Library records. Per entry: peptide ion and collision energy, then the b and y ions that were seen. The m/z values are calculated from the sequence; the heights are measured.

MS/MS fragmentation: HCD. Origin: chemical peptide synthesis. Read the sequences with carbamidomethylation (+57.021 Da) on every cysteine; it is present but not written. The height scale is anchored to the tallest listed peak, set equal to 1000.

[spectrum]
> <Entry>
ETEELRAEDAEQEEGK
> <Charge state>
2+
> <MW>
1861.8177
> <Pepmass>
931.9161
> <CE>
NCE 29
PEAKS
147.113 -- 230 (y(1)),
204.134 -- 1000 (y(2)),
333.177 -- 470 (y(3)),
462.219 -- 280 (y(4)),
590.278 -- 260 (y(5)),
687.828 -- 280 (y(12)^2),
752.350 -- 320 (y(13)^2),
790.358 -- 570 (y(7)),
816.871 -- 220 (y(14)^2),
867.395 -- 620 (y(15)^2),
905.385 -- 170 (y(8)),
958.448 -- 230 (b(8)),
1073.475 -- 810 (b(9)),
1105.464 -- 140 (y(10)),
1144.512 -- 260 (b(10)),
1273.554 -- 600 (b(11)),
1374.650 -- 130 (y(12)),
1401.613 -- 460 (b(12)),
1530.655 -- 480 (b(13)),
1659.698 -- 690 (b(14)),
1716.719 -- 210 (b(15))

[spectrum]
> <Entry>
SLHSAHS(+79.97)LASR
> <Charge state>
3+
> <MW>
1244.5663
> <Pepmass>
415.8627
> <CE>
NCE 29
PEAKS
175.119 -- 560 (y(1)),
201.123 -- 390 (b(2)),
262.151 -- 280 (y(2)),
307.139 -- 100 (y(5)^2),
317.159 -- 570 (b(6)^2),
333.188 -- 1000 (y(3)),
338.182 -- 390 (b(3)),
375.668 -- 510 (y(6)^2),
411.187 -- 100 (y(7)^2),
446.272 -- 690 (y(4)),
454.703 -- 660 (y(8)^2),
496.251 -- 140 (b(5)),
523.232 -- 400 (y(9)^2),
613.271 -- 170 (y(5)),
821.367 -- 100 (y(7))

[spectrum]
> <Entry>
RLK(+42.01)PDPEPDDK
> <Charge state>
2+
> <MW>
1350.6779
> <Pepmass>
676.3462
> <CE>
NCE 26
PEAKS
147.113 -- 60 (y(1)),
262.140 -- 190 (y(2)),
440.298 -- 60 (b(3)),
474.219 -- 410 (y(4)),
652.378 -- 1000 (b(5)),
700.315 -- 780 (y(6)),
878.473 -- 360 (b(7)),
912.395 -- 30 (y(8)),
1090.553 -- 170 (b(9)),
1205.580 -- 80 (b(10))

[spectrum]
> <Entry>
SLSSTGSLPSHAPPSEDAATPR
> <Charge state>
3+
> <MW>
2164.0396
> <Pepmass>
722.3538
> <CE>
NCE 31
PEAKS
175.119 -- 40 (y(1)),
201.123 -- 430 (b(2)),
272.172 -- 60 (y(2)),
288.155 -- 110 (b(3)),
373.219 -- 30 (y(3)),
444.257 -- 30 (y(4)),
472.228 -- 60 (y(9)^2),
515.294 -- 160 (y(5)),
520.754 -- 380 (y(10)^2),
533.257 -- 30 (b(6)),
624.802 -- 70 (y(12)^2),
630.321 -- 70 (y(6)),
668.318 -- 40 (y(13)^2),
716.844 -- 410 (y(14)^2),
733.373 -- 50 (b(8)),
759.363 -- 20 (y(7)),
773.386 -- 80 (y(15)^2),
816.902 -- 60 (y(16)^2),
845.413 -- 270 (y(17)^2),
846.395 -- 120 (y(8)),
895.937 -- 130 (y(18)^2),
939.453 -- 140 (y(19)^2),
943.448 -- 180 (y(9)),
982.969 -- 560 (y(20)^2),
1040.501 -- 1000 (y(10)),
1111.538 -- 200 (y(11)),
1125.553 -- 20 (b(12)),
1248.597 -- 30 (y(12)),
1335.629 -- 40 (y(13)),
1432.682 -- 130 (y(14))

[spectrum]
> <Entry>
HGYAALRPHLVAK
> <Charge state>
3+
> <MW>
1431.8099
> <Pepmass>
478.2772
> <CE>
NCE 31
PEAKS
147.113 -- 480 (y(1)),
195.088 -- 340 (b(2)),
218.150 -- 450 (y(2)),
317.218 -- 100 (y(3)),
332.711 -- 10 (y(6)^2),
358.151 -- 120 (b(3)),
385.209 -- 70 (b(7)^2),
429.188 -- 60 (b(4)),
430.302 -- 20 (y(4)),
433.735 -- 80 (b(8)^2),
500.225 -- 50 (b(5)),
502.265 -- 1000 (b(9)^2),
558.807 -- 820 (b(10)^2),
608.341 -- 550 (b(11)^2),
613.309 -- 30 (b(6)),
619.872 -- 120 (y(11)^2),
643.859 -- 280 (b(12)^2),
648.383 -- 470 (y(12)^2),
664.414 -- 80 (y(6)),
769.410 -- 40 (b(7)),
866.463 -- 60 (b(8)),
1003.522 -- 30 (b(9))

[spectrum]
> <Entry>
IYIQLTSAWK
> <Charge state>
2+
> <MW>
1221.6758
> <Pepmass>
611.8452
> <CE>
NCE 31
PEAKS
147.113 -- 80 (y(1)),
277.155 -- 880 (b(2)),
333.192 -- 180 (y(2)),
390.239 -- 60 (b(3)),
404.229 -- 70 (y(3)),
417.229 -- 20 (y(7)^2),
473.771 -- 70 (y(8)^2),
491.261 -- 180 (y(4)),
518.297 -- 60 (b(4)),
592.309 -- 330 (y(5)),
705.393 -- 600 (y(6)),
833.452 -- 680 (y(7)),
946.536 -- 1000 (y(8)),
1109.599 -- 280 (y(9))

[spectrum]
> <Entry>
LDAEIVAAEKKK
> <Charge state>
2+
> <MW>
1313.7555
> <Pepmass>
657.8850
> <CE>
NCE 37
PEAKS
147.113 -- 100 (y(1)),
229.118 -- 1000 (b(2)),
275.208 -- 210 (y(2)),
300.155 -- 590 (b(3)),
337.713 -- 10 (y(6)^2),
387.248 -- 30 (y(7)^2),
403.303 -- 310 (y(3)),
429.198 -- 650 (b(4)),
443.790 -- 40 (y(8)^2),
508.311 -- 20 (y(9)^2),
532.345 -- 140 (y(4)),
542.282 -- 70 (b(5)),
543.830 -- 70 (y(10)^2),
601.343 -- 40 (y(11)^2),
603.382 -- 250 (y(5)),
641.350 -- 20 (b(6)),
674.420 -- 570 (y(6)),
773.488 -- 700 (y(7)),
886.572 -- 310 (y(8)),
1015.615 -- 110 (y(9)),
1086.652 -- 120 (y(10)),
1201.679 -- 80 (y(11))

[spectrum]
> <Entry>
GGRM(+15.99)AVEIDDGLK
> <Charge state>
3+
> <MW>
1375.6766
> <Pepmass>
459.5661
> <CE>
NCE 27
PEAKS
147.113 -- 196 (y(1)),
245.116 -- 177 (b(5)^2),
260.197 -- 59 (y(2)),
271.151 -- 20 (b(3)),
294.650 -- 157 (b(6)^2),
317.218 -- 255 (y(3)),
330.682 -- 59 (y(6)^2),
359.171 -- 78 (b(7)^2),
418.187 -- 98 (b(4)),
432.245 -- 274 (y(4)),
489.224 -- 569 (b(5)),
547.272 -- 608 (y(5)),
588.292 -- 314 (b(6)),
660.356 -- 706 (y(6)),
717.335 -- 333 (b(7)),
789.399 -- 1000 (y(7)),
888.467 -- 39 (y(8))

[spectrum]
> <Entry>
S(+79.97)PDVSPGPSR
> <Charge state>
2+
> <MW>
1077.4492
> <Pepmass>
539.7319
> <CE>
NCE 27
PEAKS
175.119 -- 40 (y(1)),
257.143 -- 70 (y(5)^2),
265.058 -- 120 (b(2)),
300.659 -- 30 (y(6)^2),
359.204 -- 30 (y(3)),
380.085 -- 90 (b(3)),
416.225 -- 50 (y(4)),
456.233 -- 160 (y(9)^2),
479.154 -- 150 (b(4)),
513.278 -- 870 (y(5)),
566.186 -- 50 (b(5)),
600.310 -- 1000 (y(6)),
699.378 -- 720 (y(7)),
814.405 -- 130 (y(8)),
911.458 -- 20 (y(9))

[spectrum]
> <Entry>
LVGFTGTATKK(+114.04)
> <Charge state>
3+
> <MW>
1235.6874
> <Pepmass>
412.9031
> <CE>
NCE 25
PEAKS
131.081 -- 40 (y(1)^2),
213.160 -- 880 (b(2)),
245.653 -- 20 (y(3)^2),
261.156 -- 220 (y(1)),
270.181 -- 130 (b(3)),
281.171 -- 20 (y(4)^2),
331.695 -- 80 (y(5)^2),
360.206 -- 40 (y(6)^2),
389.251 -- 270 (y(2)),
410.730 -- 270 (y(7)^2),
417.250 -- 20 (b(4)),
484.264 -- 230 (y(8)^2),
490.298 -- 500 (y(3)),
512.775 -- 150 (y(9)^2),
518.297 -- 20 (b(5)),
561.336 -- 720 (y(4)),
575.319 -- 40 (b(6)),
662.383 -- 540 (y(5)),
719.405 -- 1000 (y(6)),
820.452 -- 730 (y(7)),
967.521 -- 50 (y(8)),
1024.542 -- 40 (y(9))

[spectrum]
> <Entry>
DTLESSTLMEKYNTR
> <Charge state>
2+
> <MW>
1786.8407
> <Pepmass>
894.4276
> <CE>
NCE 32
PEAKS
175.119 -- 130 (y(1)),
217.082 -- 340 (b(2)),
276.167 -- 90 (y(2)),
330.166 -- 340 (b(3)),
390.210 -- 190 (y(3)),
459.209 -- 280 (b(4)),
471.229 -- 20 (y(7)^2),
527.771 -- 60 (y(8)^2),
546.241 -- 140 (b(5)),
553.273 -- 380 (y(4)),
578.295 -- 100 (y(9)^2),
621.811 -- 140 (y(10)^2),
665.327 -- 420 (y(11)^2),
681.368 -- 500 (y(5)),
729.848 -- 330 (y(12)^2),
786.390 -- 310 (y(13)^2),
810.410 -- 520 (y(6)),
836.914 -- 200 (y(14)^2),
847.404 -- 20 (b(8)),
941.451 -- 1000 (y(7)),
978.445 -- 20 (b(9)),
1054.535 -- 570 (y(8)),
1155.583 -- 520 (y(9)),
1242.615 -- 510 (y(10)),
1329.647 -- 830 (y(11)),
1398.646 -- 10 (b(12)),
1458.689 -- 360 (y(12)),
1571.773 -- 30 (y(13))

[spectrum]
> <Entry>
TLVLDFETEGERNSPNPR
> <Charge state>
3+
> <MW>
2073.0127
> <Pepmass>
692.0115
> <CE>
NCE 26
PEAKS
215.139 -- 410 (b(2)),
314.207 -- 170 (b(3)),
427.292 -- 20 (b(4)),
513.757 -- 20 (y(9)^2),
542.318 -- 10 (b(5)),
628.803 -- 60 (y(11)^2),
693.324 -- 90 (y(12)^2),
766.858 -- 220 (y(13)^2),
824.372 -- 580 (y(14)^2),
880.914 -- 890 (y(15)^2),
930.448 -- 1000 (y(16)^2),
986.990 -- 10 (y(17)^2)